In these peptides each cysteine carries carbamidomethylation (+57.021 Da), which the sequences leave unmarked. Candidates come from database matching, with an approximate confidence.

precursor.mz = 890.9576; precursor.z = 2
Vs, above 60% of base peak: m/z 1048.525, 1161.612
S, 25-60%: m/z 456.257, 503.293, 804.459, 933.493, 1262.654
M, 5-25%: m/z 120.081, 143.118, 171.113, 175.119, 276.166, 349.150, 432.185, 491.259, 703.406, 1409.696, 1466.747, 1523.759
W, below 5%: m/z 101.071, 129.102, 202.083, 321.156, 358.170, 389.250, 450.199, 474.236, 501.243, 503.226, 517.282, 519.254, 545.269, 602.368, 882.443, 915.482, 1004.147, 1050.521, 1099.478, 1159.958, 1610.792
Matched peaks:
175.119: y1
276.166: y2
389.250: y3
503.293: y4
602.368: y5
703.406: y6
804.459: y7
933.493: y8
1048.525: y9
1161.612: y10
1262.654: y11
1466.747: y13
1523.759: y14
1610.792: y15
171.113: b2
519.254: b6
915.482: y8-H2O
501.243: b6-H2O
143.118: a2
491.259: a6
882.443: parent-NH3^2+
202.083: int(SGG)
349.150: int(SGGF)
120.081: Imm-F
Proposed peptides: {"VASGGFTLDETTVNLTR": "99%"}
Molecular formula: C76H125N21O28
Error: +0.2 ppm
Matched intensity: 83%
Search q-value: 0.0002
Residues the ladder does not order: V1-A2, G5-F6

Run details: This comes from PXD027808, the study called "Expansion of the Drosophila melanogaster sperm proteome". The sample was sourced from Drosophila melanogaster. Conditions of this sample: strain: w1118; material: sperm from seminal vesicles; time: 7 days old; medium: cornmeal medium. The protein sample was treated with trypsin for digestion. The peptides were measured on Q Exactive.